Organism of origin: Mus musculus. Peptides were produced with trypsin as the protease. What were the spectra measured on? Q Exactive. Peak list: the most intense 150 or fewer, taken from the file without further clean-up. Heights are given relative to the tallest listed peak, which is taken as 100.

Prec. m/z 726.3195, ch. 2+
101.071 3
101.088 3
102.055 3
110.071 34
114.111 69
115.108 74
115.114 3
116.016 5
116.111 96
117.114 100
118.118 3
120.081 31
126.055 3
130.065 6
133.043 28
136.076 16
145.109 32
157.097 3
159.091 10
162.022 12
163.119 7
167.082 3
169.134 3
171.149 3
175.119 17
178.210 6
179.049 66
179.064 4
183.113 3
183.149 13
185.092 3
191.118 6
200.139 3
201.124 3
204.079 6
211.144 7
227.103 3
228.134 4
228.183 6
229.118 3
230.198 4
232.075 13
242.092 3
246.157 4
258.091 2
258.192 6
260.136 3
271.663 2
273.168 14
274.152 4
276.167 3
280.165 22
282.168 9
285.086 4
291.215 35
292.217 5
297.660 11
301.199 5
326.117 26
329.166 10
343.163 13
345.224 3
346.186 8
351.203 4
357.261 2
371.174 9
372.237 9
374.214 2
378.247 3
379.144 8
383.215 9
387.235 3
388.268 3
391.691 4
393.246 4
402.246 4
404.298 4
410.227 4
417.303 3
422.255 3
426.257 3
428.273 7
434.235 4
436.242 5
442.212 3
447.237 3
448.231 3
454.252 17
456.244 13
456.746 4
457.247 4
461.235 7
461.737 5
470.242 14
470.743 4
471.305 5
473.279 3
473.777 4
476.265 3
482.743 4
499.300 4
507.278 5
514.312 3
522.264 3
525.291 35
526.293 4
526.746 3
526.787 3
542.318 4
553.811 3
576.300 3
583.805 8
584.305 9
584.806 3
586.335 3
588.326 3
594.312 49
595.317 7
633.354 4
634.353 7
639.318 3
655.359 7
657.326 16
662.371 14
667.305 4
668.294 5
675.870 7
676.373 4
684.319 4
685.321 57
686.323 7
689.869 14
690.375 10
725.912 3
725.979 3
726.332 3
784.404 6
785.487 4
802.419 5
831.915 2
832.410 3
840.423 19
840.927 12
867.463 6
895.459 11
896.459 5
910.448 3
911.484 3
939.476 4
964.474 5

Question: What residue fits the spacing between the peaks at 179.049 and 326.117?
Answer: Observed difference: 147.068. Matching residue: phenylalanine (F). Residue mass: 147.068.

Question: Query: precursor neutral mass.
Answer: 1450.624 Da = 2 × (m/z − 1.00728).

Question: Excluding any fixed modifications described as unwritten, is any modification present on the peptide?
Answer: Yes. The peptide carries the following: an iTRAQ 4-plex tag on the N-terminus, carbamidomethylation on C5, carbamidomethylation on C8 and carbamidomethylation on C11.

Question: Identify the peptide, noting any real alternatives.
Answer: [iTRAQ4plex]-HTAAC[Carbamidomethyl]PLC[Carbamidomethyl]AFC[Carbamidomethyl]
Reliability: confident

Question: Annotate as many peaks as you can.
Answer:
* 117.114 = reporter ion
* 116.111 = reporter ion
* 115.108 = reporter ion
* 114.111 = reporter ion
* 179.049 = y1+
* 685.321 = b5+
* 525.291 = b4+
* 110.071 = imm H
* 145.109 = tag ion
* 120.081 = imm F
* 133.043 = imm C(cam)
* 326.117 = y2+
* 454.252 = b3+
* 657.326 = a5+
* 343.163 = b5++
* 895.459 = b7+
* 383.215 = b2+
* 282.168 = b1+
* 371.174 = internal C[Carbamidomethyl]PL
* 379.144 = y3-H2O+
* 686.323 = b5+ 13C
* 867.463 = a7+
* 436.242 = b3-H2O+
* 896.459 = b7+ 13C
* 507.278 = b4-H2O+
* 667.305 = b5-H2O+
* 391.691 = b6++
* 526.293 = b4+ 13C
* 426.257 = a3+
* 115.114 = reporter ion
* 448.231 = b7++
* 442.212 = internal AC[Carbamidomethyl]PL
* 118.118 = reporter ion 13C